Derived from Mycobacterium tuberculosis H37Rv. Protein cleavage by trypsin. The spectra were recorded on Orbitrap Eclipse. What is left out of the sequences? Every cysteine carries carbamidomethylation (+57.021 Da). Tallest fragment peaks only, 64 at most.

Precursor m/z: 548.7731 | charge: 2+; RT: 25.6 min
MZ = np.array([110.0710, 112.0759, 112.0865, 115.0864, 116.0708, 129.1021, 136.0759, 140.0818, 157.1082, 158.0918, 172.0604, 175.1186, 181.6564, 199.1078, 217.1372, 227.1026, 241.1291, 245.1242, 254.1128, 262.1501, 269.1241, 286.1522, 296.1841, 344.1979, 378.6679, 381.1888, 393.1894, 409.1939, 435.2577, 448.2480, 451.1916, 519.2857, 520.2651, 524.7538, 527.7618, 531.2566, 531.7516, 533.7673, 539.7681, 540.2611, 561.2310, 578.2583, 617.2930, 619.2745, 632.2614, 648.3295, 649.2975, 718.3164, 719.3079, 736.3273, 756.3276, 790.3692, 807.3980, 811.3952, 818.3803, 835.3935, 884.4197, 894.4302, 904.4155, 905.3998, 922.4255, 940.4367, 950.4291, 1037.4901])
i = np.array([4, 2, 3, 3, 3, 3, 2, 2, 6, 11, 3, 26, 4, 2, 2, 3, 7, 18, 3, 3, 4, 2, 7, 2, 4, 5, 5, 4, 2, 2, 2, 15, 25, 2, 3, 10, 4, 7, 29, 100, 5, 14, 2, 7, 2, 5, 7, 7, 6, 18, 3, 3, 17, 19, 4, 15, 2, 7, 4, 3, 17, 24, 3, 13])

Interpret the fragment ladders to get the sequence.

The precursor has m/z 548.7731 and charge 2+, which gives a neutral mass of 1095.532 Da.

The y series goes from the C-terminus, and its starting value is water plus a proton (19.018):
y1 175.1186: +156.1008 = R
y2 262.1501: +87.0315 = S
y 448.2480: +186.0979 = a gap, perhaps W, or S + V
y 519.2857: +71.0377 = A
y 648.3295: +129.0438 = E
y 811.3952: +163.0657 = Y
y 940.4367: +129.0415 = E
Last y ion to whole peptide (MH+): 156.10 = R

b fragments, read from the N-terminus, starting with one proton (1.007):
b2 286.1522: +285.1449 = a gap, perhaps E + R, or V + W
b4 578.2583: +292.1061 = a gap, perhaps E + Y
b5 649.2975: +71.0392 = A
b6 736.3273: +87.0298 = S
b7 835.3935: +99.0662 = V
b8 922.4255: +87.0320 = S
Last b ion to MH+ minus water: 156.10 = R

The spectrum is assigned to REYEASVSR, calculated mass 1095.531 Da.

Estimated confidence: secure
Matched peaks: 540.26 precursor-NH3++, 539.77 precursor-H2O++, 175.12 y(1)+, 940.44 y(8)+, 811.40 y(7)+, 245.12 y(2)-NH3+, 736.33 b(6)+, 922.43 b(8)+, 807.40 a(7)+, 519.29 y(5)+, 835.39 b(7)+, 578.26 b(4)+, 158.09 y(1)-NH3+, 718.32 b(6)-H2O+, 894.43 a(8)+, 649.30 b(5)+, 157.11 y(1)-H2O+, 719.31 b(6)-NH3+, 648.33 y(6)+, 561.23 b(4)-NH3+, 409.19 b(7)-H2O++, 269.12 b(2)-NH3+, 904.42 b(8)-H2O+, 905.40 b(8)-NH3+, 262.15 y(2)+, 112.09 R-NH3 immonium, 448.25 y(4)+, 632.26 b(5)-NH3+, 344.20 y(3)-NH3+, 286.15 b(2)+, 136.08 Y immonium